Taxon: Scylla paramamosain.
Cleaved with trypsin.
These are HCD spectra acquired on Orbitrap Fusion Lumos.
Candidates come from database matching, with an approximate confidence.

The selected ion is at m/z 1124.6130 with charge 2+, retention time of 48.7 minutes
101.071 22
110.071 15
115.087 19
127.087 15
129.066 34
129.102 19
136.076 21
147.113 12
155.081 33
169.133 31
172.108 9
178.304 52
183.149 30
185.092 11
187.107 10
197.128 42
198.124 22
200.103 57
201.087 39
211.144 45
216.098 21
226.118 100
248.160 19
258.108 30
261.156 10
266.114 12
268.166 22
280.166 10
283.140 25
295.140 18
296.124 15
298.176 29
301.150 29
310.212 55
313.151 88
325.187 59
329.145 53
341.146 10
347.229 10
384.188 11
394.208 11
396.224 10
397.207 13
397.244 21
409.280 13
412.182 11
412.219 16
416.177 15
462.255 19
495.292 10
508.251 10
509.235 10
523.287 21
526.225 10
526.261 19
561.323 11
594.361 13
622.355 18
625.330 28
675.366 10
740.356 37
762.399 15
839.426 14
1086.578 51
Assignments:
mz,ion
147.113,y1
248.160,y2
347.229,y3
462.255,y4
561.323,y5
675.366,y6
762.399,y7
1086.578,y10
129.066,b2
200.103,b3
329.145,b4
129.102,y1-H2O
101.071,a2
172.108,a3
301.150,a4
258.108,int. GAE
280.166,int. SPI-H2O
295.140,int. PQS-H2O
298.176,int. SPI
310.212,int. PIV
313.151,int. PQS
325.187,int. PVQ
397.244,int. SPIV
409.280,int. PIVV
412.219,int. PVQS
416.177,int. SNVD
523.287,int. PQSPI
526.261,int. PVQSN
622.355,int. PQSPIV
625.330,int. PVQSNV
Match: AGAEIPQSPIVVPVQSNVDVTK [0.99]
Modified residues: none; Elemental formula: C99H166N26O33; Precursor mass error: +0.2 ppm; Matched intensity: 52%; Protein match: Calponin-homology (CH) domain-containing protein (O3P69_012876, A0AAW0TUK1); Protein's organism: Scylla paramamosain; Observed mass: 2247.211 Da; Specificity: one end was not made by the enzyme; Residues the ladder does not order: A1-G2, I5-V12, P13-Q15